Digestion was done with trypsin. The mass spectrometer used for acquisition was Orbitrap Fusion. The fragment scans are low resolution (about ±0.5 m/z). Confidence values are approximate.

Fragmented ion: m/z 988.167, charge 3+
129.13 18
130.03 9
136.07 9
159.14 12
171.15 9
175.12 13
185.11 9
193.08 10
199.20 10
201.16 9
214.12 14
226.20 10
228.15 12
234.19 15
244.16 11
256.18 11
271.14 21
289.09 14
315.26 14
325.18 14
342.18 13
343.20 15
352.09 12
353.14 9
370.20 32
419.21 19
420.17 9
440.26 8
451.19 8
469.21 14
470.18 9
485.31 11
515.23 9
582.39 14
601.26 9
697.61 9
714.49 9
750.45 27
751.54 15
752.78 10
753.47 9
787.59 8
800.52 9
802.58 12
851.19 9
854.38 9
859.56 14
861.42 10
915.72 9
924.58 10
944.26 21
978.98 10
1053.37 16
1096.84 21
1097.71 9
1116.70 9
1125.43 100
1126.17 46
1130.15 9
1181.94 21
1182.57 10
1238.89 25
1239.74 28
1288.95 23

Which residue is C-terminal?
K, lysine.

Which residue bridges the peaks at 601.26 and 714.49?
Peak-to-peak difference 113.23; matches leucine or isoleucine (L/I), residue mass 113.08.

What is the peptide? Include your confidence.
GSGSVVNIGSMSGIIVNRPQMQPAYNASK
Chance of being right: 0.99

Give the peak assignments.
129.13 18 y1-H2O
130.03 9 n/a
136.07 9 Y immonium
159.14 12 n/a
171.15 9 n/a
175.12 13 n/a
185.11 9 n/a
193.08 10 n/a
199.20 10 n/a
201.16 9 n/a
214.12 14 n/a
226.20 10 n/a
228.15 12 n/a
234.19 15 y2
244.16 11 n/a
256.18 11 n/a
271.14 21 b4-H2O
289.09 14 b4
315.26 14 n/a
325.18 14 n/a
342.18 13 n/a
343.20 15 n/a
352.09 12 n/a
353.14 9 n/a
370.20 32 b5-H2O
419.21 19 y4
420.17 9 n/a
440.26 8 n/a
451.19 8 n/a
469.21 14 b6-H2O
470.18 9 n/a
485.31 11 n/a
515.23 9 n/a
582.39 14 y5
601.26 9 b7
697.61 9 n/a
714.49 9 b8
750.45 27 y7
751.54 15 y7 isotope
752.78 10 n/a
753.47 9 n/a
787.59 8 n/a
800.52 9 n/a
802.58 12 y14 2+
851.19 9 n/a
854.38 9 n/a
859.56 14 n/a
861.42 10 y8-NH3
915.72 9 y16 2+
924.58 10 n/a
944.26 21 y17 2+
978.98 10 n/a
1053.37 16 y19 2+
1096.84 21 y20 2+
1097.71 9 n/a
1116.70 9 n/a
1125.43 100 y21 2+
1126.17 46 n/a
1130.15 9 n/a
1181.94 21 y22 2+
1182.57 10 n/a
1238.89 25 y23 2+
1239.74 28 n/a
1288.95 23 n/a

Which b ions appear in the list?
b4, b7 and b8.